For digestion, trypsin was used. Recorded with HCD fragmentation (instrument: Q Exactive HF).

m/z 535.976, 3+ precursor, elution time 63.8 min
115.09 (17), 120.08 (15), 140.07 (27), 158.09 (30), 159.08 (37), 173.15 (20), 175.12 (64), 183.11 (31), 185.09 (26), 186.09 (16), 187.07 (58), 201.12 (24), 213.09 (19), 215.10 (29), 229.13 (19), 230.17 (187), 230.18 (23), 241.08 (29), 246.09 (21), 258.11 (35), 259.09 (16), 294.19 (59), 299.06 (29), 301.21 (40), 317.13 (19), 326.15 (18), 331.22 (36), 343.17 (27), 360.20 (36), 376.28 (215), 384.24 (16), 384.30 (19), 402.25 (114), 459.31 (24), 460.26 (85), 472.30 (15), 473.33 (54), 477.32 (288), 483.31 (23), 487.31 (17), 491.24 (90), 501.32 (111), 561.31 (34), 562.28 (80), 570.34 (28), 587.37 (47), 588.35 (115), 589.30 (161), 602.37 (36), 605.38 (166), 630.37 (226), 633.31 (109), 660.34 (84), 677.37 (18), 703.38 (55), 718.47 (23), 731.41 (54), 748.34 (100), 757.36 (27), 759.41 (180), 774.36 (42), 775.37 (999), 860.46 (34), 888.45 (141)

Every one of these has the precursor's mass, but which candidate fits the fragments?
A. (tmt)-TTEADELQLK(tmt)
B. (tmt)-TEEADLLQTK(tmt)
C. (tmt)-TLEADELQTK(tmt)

(tmt)-TEEADLLQTK(tmt), labeled B. Matched b and y ions by option: 3 for A, 10 for B and 7 for C.

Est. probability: 99%
Assignments: 376.28 [y1], 477.32 [y2], 605.38 [y3], 718.47 [y4], 331.22 [b1], 460.26 [b2], 589.30 [b3], 660.34 [b4], 775.37 [b5], 888.45 [b6], 459.31 [y2-H2O], 587.37 [y3-H2O], 588.35 [y3-NH3], 294.19 [y3-H2O++], 757.36 [b5-H2O], 561.31 [a3], 860.46 [a6], 159.08 [AD-CO internal], 187.07 [AD internal], 241.08 [EE-H2O internal], 259.09 [EE internal], 230.17 [tag ion]